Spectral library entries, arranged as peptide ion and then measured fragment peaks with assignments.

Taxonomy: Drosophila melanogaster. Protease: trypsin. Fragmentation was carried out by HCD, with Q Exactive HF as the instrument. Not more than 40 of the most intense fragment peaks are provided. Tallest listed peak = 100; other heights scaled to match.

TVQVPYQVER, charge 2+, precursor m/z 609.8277
<peaks>
86.097 ... 19%
101.071 ... 25% "imm. Q"
110.072 ... 13%
129.103 ... 4%
130.065 ... 3%
136.076 ... 6% "imm. Y"
147.113 ... 7%
159.092 ... 8%
173.128 ... 62% "a2"
175.119 ... 14% "y1"
182.130 ... 7%
183.113 ... 12% "b2-H2O"
200.139 ... 22% "internal-VQ-CO"
201.124 ... 47% "b2"
210.124 ... 3%
221.085 ... 7%
228.135 ... 8% "internal-VQ"
229.119 ... 6% "internal-VE"
239.095 ... 7%
246.124 ... 3%
285.010 ... 6%
299.061 ... 3%
329.182 ... 32% "b3"
355.070 ... 30%
389.190 ... 7%
396.207 ... 10% "y6 2+"
417.222 ... 3%
422.726 ... 3%
488.248 ... 4% "internal-QVPY"
500.764 ... 3% "y8-H2O 2+"
531.288 ... 4% "y4"
629.302 ... 14%
716.335 ... 17%
791.405 ... 100% "y6"
845.471 ... 3%
890.472 ... 18% "y7"
902.411 ... 3%
989.453 ... 6%
1017.537 ... 3%
1018.530 ... 23% "y8"
</peaks>
Probability correct: 0.99

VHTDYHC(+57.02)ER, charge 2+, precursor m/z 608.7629
<peaks>
108.928 ... 3%
110.072 ... 62% "imm. H"
129.103 ... 3%
136.076 ... 6% "imm. Y"
147.113 ... 7%
164.118 ... 8%
166.047 ... 2%
166.062 ... 47%
175.119 ... 15% "y1"
209.140 ... 24% "a2"
218.717 ... 11%
218.744 ... 27%
220.108 ... 33%
237.135 ... 100% "b2"
239.114 ... 10% "internal-HT"
245.131 ... 4%
246.181 ... 3%
262.140 ... 3%
338.182 ... 8% "b3"
363.188 ... 10%
364.150 ... 11%
364.196 ... 5%
464.193 ... 11% "y3"
490.698 ... 4% "y7 2+"
495.230 ... 4%
510.280 ... 7%
517.202 ... 4% "internal-HTDY"
541.707 ... 3%
550.224 ... 40% "y8-H2O 2+"
559.229 ... 24% "y8 2+"
590.305 ... 4%
591.246 ... 3%
599.757 ... 13% "precursor-H2O 2+"
601.258 ... 13% "y4"
764.315 ... 44% "y5"
879.345 ... 27% "y6"
962.377 ... 8% "y7-H2O"
963.378 ... 9% "y7-H2O isotope"
980.392 ... 69% "y7"
990.374 ... 8%
</peaks>
Probability correct: 0.99

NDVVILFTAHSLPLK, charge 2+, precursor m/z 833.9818
<peaks>
120.081 ... 15% "imm. F"
129.102 ... 22% "y1-H2O"
130.086 ... 6% "y1-NH3"
136.076 ... 25%
147.113 ... 15% "y1"
175.119 ... 16%
221.129 ... 23% "internal-FT-CO"
228.135 ... 6%
230.077 ... 44% "b2"
249.124 ... 20% "internal-FT"
288.204 ... 5%
301.152 ... 6% "a3"
329.146 ... 100% "b3"
357.247 ... 21% "y3"
411.187 ... 5% "b4-NH3"
422.337 ... 11%
428.214 ... 34% "b4"
639.323 ... 6%
657.331 ... 11%
694.425 ... 5% "y6"
752.417 ... 12% "b14-NH3 2+"
760.911 ... 4%
765.467 ... 5% "y7"
770.421 ... 12%
783.472 ... 5%
801.902 ... 5%
866.510 ... 15% "y8"
883.507 ... 6%
982.577 ... 5%
1013.577 ... 30% "y9"
1042.589 ... 6%
1126.663 ... 31% "y10"
1141.621 ... 5%
1207.616 ... 14%
1239.752 ... 25% "y11"
1271.628 ... 12%
1338.814 ... 20% "y12"
1359.752 ... 6%
1689.048 ... 7%
1689.595 ... 13%
</peaks>
Probability correct: 0.99